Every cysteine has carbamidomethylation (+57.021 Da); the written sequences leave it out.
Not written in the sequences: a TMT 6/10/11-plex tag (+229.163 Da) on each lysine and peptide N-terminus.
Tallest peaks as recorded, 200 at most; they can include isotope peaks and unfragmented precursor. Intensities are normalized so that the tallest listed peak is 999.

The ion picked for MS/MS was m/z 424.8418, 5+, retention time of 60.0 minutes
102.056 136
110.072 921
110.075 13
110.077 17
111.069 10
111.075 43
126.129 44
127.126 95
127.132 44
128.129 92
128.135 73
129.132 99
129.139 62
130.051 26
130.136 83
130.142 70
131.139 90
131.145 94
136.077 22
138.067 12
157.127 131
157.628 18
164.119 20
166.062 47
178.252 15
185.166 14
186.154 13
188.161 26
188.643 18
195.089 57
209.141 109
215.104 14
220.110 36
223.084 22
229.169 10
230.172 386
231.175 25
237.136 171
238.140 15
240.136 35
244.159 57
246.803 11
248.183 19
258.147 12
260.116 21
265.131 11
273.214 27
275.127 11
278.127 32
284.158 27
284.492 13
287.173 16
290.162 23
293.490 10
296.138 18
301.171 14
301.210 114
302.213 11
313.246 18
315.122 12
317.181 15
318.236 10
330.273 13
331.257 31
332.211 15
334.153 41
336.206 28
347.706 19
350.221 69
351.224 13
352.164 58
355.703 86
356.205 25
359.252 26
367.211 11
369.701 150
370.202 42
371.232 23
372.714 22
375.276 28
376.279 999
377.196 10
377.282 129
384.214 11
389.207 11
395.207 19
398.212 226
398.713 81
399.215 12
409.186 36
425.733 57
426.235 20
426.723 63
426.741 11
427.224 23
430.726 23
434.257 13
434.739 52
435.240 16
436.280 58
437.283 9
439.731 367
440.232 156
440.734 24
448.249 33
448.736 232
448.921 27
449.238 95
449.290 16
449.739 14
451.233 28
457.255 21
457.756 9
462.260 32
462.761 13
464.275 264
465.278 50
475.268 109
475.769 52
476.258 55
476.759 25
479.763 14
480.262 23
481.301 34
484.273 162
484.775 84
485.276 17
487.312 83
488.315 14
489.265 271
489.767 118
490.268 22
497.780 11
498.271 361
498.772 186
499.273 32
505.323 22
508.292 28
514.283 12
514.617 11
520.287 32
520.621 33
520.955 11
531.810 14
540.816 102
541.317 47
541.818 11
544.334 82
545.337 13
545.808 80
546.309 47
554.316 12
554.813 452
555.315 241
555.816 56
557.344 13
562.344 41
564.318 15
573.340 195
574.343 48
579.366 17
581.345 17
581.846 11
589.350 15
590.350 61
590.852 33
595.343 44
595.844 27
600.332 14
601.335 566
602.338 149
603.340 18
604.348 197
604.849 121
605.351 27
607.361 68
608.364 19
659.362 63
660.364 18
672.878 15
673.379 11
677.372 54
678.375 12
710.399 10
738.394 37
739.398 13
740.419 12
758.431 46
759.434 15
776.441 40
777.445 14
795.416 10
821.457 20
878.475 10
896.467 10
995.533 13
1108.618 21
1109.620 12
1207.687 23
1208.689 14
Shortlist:
  AYHHGTVLVHVDGEK, 0.99
Modifications: only the fixed ones
Chemical formula: C90[13C]8H152N24[15N]2O26
Calculated mass: 2119.1580 Da
Mass error: +6.9 ppm
Bond coverage: 14 of 14
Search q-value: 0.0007
Source protein: lipoate--protein ligase (Dhaf_2894, B8FYJ4)
Observed mass: 2119.173 Da
Residues the ladder does not order: none
Peak assignments: 376.279 = y1; 188.643 = y1++; 505.323 = y2; 562.344 = y3; 677.372 = y4; 776.441 = y5; 457.255 = y6++; 301.210 = b1; 464.275 = b2; 601.335 = b3; 301.171 = b3++; 738.394 = b4; 369.701 = b4++; 246.803 = b4+++; 795.416 = b5; 398.212 = b5++; 896.467 = b6; 448.736 = b6++; 995.533 = b7; 498.271 = b7++; 1108.618 = b8; 554.813 = b8++; 1207.687 = b9; 604.348 = b9++; 672.878 = b10++; 448.921 = b10+++; 520.287 = b12+++; 359.252 = y1-NH3; 487.312 = y2-H2O; 244.159 = y2-H2O++; 544.334 = y3-H2O; 659.362 = y4-H2O; 758.431 = y5-H2O; 448.249 = y6-H2O++; 497.780 = y7-H2O++; 389.207 = b5-H2O++; 439.731 = b6-H2O++; 489.265 = b7-H2O++; 545.808 = b8-H2O++; 595.343 = b9-H2O++; 273.214 = a1; 436.280 = a2; 573.340 = a3; 710.399 = a4; 195.089 = int HG; 209.141 = int VH-CO; 215.104 = int VD; 237.136 = int VH; 240.136 = int GTV-H2O; 258.147 = int GTV; 275.127 = int HH; 278.127 = int HGT-H2O; 296.138 = int HGT; 336.206 = int VHV; 350.221 = int LVH; 352.164 = int HVD; 371.232 = int GTVL; 395.207 = int HGTV; 409.186 = int HVDG; 449.290 = int VLVH; 451.233 = int VHVD; 102.056 = E immonium; 110.072 = H immonium; 136.077 = Y immonium; 230.172 = intact tag; 126.129 = reporter ion; 127.126 = reporter ion; 127.132 = reporter ion; 128.129 = reporter ion; 128.135 = reporter ion; 129.132 = reporter ion; 129.139 = reporter ion; 130.136 = reporter ion; 130.142 = reporter ion; 131.139 = reporter ion; 131.145 = reporter ion; 231.175 = intact tag iso1; 238.140 = int VH iso1; 302.213 = b1 iso1; 351.224 = int LVH iso1; 370.202 = b4++ iso1; 377.282 = y1 iso1; 398.713 = b5++ iso1; 399.215 = b5++ iso2; 437.283 = a2 iso1; 440.232 = b6-H2O++ iso1; 440.734 = b6-H2O++ iso2; 449.238 = b6++ iso1; 449.739 = b6++ iso2; 457.756 = y6++ iso1; 465.278 = b2 iso1; 488.315 = y2-H2O iso1; 489.767 = b7-H2O++ iso1; 490.268 = b7-H2O++ iso2; 498.772 = b7++ iso1; 499.273 = b7++ iso2; 520.621 = b12+++ iso1; 520.955 = b12+++ iso2; 545.337 = y3-H2O iso1; 546.309 = b8-H2O++ iso1; 555.315 = b8++ iso1; 555.816 = b8++ iso2; 574.343 = a3 iso1; 595.844 = b9-H2O++ iso1; 602.338 = b3 iso1; 603.340 = b3 iso2; 604.849 = b9++ iso1; 605.351 = b9++ iso2; 660.364 = y4-H2O iso1; 673.379 = b10++ iso1; 678.375 = y4 iso1; 739.398 = b4 iso1; 759.434 = y5-H2O iso1; 777.445 = y5 iso1; 1109.620 = b8 iso1; 1208.689 = b9 iso1

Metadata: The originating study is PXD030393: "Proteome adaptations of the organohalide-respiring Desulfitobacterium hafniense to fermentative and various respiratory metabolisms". The sample originates from Desulfitobacterium hafniense DCB-2. Sample conditions: strain: DCB-2; material: cells; extract: OFF-Gel peptide fraction; fraction: 08. Enzymatic digestion was performed using trypsin. Instrument = Orbitrap Fusion Lumos; fragmentation = HCD.